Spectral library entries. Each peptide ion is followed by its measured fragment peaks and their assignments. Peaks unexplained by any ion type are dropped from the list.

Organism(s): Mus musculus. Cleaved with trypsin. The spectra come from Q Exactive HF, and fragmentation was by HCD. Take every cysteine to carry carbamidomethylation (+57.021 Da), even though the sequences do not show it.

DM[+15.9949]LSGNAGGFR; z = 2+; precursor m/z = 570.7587
86.097; 43 <imm L/I>
88.040; 7 <a1>
120.081; 10 <imm F>
175.119; 11 <y1>
199.071; 19 <b2-CH4SO>
201.122; 10 <int(LS)>
233.131; 4 <int(M[+15.9949]L-CO)>
261.126; 5 <int(M[+15.9949]L)>
263.069; 100 <b2>
312.155; 6 <b3-CH4SO>
376.151; 12 <b3>
436.229; 14 <y4>
507.267; 12 <y5>
621.313; 6 <y6>
678.329; 45 <y7>
747.355; 6 <y8-H2O>
765.362; 98 <y8>
878.446; 71 <y9>
Est. probability: 99%